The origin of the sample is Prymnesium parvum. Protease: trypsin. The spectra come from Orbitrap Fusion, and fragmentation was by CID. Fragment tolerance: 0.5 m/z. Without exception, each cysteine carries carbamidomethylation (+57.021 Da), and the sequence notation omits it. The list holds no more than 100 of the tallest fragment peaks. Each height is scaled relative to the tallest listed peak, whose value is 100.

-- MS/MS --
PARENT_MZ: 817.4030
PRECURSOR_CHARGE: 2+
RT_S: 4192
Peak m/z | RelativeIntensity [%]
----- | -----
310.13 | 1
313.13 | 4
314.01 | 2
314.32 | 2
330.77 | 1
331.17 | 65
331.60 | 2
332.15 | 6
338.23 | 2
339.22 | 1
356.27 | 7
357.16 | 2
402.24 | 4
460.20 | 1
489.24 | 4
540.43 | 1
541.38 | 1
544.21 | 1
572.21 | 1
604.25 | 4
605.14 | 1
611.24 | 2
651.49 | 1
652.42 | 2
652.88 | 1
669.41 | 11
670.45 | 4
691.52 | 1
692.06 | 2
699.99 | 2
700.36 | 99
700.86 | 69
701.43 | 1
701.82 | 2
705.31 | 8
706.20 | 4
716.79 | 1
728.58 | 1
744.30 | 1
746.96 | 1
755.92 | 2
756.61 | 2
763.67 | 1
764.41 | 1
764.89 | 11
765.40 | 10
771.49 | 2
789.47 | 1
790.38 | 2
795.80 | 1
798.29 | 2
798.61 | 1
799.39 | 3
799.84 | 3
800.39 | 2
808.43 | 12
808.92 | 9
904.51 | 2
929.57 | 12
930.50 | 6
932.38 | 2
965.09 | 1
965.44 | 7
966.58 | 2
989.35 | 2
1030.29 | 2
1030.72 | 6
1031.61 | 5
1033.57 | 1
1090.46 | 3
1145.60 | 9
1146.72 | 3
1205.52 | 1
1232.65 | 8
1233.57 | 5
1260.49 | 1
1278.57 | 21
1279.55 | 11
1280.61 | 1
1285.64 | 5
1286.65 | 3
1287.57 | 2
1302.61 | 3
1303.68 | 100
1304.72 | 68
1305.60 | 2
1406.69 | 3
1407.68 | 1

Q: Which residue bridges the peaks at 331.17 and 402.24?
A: Taking the difference yields 71.07, in agreement with alanine (A), residue mass 71.04.

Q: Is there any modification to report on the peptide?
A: No.

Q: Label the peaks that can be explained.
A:
- y3, 331.17
- y4, 402.24
- y5, 489.24
- y6, 604.25
- y7, 705.31
- y9, 965.44
- y12, 1278.57
- y13, 1406.69
- b3, 356.27
- b6, 669.41
- b8, 929.57
- b9, 1030.72
- b10, 1145.60
- b11, 1232.65
- b12, 1303.68
- b13^2, 700.86
- b14^2, 764.89
- y3-H2O, 313.13
- b7-NH3, 799.39
- b12-H2O, 1285.64
- precursor-H2O^2, 808.43
- b3 isotope, 357.16
- y6 isotope, 605.14
- b6 isotope, 670.45
- y7 isotope, 706.20
- b8 isotope, 930.50
- y9 isotope, 966.58
- b9 isotope, 1031.61
- b10 isotope, 1146.72
- b11 isotope, 1233.57
- y12 isotope, 1279.55
- b12 isotope, 1304.72
- y13 isotope, 1407.68

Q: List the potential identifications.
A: KVQPSEFLTDSAPQS
Confidence: 0.99

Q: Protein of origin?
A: Mitochondrial import inner membrane translocase subunit TIM17 (AB1Y20_003743, A0AB34J7Q1), residues 164 to 178.

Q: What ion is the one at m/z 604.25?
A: The peak at m/z 604.25 comes from y6, that is, the last 6 residues (DSAPQS), charge 1+.

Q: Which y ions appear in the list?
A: y3, y4, y5, y6, y7, y9, y12 and y13.

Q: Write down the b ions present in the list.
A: b3, b6, b8, b9, b10, b11, b12, b13 and b14.